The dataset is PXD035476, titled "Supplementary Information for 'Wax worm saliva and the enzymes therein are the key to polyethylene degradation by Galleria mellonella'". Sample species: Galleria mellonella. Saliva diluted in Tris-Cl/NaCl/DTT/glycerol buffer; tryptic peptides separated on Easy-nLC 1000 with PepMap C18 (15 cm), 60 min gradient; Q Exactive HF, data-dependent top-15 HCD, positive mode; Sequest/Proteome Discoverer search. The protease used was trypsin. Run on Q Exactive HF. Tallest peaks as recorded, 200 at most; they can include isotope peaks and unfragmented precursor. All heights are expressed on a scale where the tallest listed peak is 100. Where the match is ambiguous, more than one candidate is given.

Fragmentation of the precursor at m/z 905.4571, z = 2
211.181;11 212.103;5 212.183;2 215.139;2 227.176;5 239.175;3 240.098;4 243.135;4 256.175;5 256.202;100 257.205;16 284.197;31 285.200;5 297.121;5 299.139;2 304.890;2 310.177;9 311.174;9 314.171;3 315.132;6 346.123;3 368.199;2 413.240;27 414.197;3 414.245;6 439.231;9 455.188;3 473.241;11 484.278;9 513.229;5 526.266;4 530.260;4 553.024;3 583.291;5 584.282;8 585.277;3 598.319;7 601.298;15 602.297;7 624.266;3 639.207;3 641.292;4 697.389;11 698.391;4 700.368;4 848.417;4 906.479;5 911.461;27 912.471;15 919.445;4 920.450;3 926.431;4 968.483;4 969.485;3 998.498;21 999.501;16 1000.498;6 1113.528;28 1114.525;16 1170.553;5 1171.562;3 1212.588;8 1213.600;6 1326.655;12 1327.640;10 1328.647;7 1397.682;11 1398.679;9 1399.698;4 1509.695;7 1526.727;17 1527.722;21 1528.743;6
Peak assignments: y2 (310.177) | y3 (473.241) | y4 (601.298) | y5 (700.368) | y7 (911.461) | y8 (998.498) | y9 (1113.528) | y10 (1212.588) | y12 (1397.682) | y13 (1526.727) | b2 (284.197) | b3 (413.240) | b4 (484.278) | b5 (598.319) | b6 (697.389) | y4-H2O (583.291) | y13-NH3 (1509.695) | a2 (256.202) | int. PN (212.103) | int. IE-CO (215.139) | int. IE (243.135) | int. EAN-H2O (297.121) | int. PNV (311.174) | int. IEA (314.171) | int. EAN (315.132) | int. EANV (414.197) | int. PNVQ (439.231) | int. PNVQY (602.297) | a2+i (257.205) | b2+i (285.200) | b3+i (414.245) | b6+i (698.391) | y7+i (912.471) | y8+i (999.501) | y8+2i (1000.498) | y9+i (1114.525) | y10+i (1213.600) | y12+i (1398.679) | y13+i (1527.722)
Leading candidate: [Carbamidomethyl]-LIEANVDSPNVQYYK, probability 65%; or another sequence or form, probability 35%